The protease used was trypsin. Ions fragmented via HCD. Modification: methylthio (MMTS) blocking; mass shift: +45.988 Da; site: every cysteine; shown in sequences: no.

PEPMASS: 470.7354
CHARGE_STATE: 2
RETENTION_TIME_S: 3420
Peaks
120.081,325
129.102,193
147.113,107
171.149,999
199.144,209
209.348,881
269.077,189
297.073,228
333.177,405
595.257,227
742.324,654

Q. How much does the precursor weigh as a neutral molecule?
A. 939.456 Da, found by subtracting 1.00728 from the m/z and multiplying the difference by 2.

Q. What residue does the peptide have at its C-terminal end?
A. K, that is, lysine.

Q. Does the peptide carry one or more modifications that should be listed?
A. No reportable modification.

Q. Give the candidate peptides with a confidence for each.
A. VVFCIGEK
Reliability: 0.99

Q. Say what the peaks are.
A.
m/z 120.081: imm F
m/z 129.102: y1-H2O
m/z 147.113: y1
m/z 171.149: a2
m/z 199.144: b2
m/z 269.077: internal FC-CO
m/z 297.073: internal FC
m/z 333.177: y3
m/z 595.257: y5
m/z 742.324: y6